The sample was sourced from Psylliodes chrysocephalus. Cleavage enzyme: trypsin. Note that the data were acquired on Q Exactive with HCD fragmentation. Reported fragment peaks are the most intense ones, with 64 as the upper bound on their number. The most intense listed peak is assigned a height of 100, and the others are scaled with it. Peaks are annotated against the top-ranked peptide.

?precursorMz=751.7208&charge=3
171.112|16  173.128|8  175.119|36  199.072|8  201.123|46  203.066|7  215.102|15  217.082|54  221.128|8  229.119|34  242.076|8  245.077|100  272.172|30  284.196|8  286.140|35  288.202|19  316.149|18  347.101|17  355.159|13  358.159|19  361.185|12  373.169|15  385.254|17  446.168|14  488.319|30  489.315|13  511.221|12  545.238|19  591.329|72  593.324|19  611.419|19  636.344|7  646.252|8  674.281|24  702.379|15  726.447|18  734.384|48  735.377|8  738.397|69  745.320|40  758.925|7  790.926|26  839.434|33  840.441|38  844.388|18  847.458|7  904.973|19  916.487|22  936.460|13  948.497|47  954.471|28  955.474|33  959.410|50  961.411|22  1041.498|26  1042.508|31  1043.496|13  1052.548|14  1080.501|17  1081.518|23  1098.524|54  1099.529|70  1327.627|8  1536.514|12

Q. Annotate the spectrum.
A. y1 +R = 175.119, y2 +P = 272.172, y3 +I = 385.254, y5 +LI = 611.419, y6 +D = 726.447, y12^2 = 734.384, y13^2 +L = 790.926, y14^2 +L = 847.458, y15^2 +D = 904.973, y16^2 +S = 948.497, b2 +DE = 245.077, b3 +I = 358.159, y12-CH4SO^2 = 702.379, y13-CH4SO^2 = 758.925, a2 = 217.082, internal ISD = 316.149

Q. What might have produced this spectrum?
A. DEISDLLSM(ox)EQHIDLIIPR
ID confidence: confident

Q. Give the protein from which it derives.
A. Uncharacterized protein (PSYICH_LOCUS665, A0A9P0CKB1), residues 533 to 551.

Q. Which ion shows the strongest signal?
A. Ion: b2. m/z: 245.077. Corresponds to the first 2 residues (DE), charge 1+.

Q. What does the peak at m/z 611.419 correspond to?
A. m/z 611.419 = y5; the last 5 residues (LIIPR), charge 1+.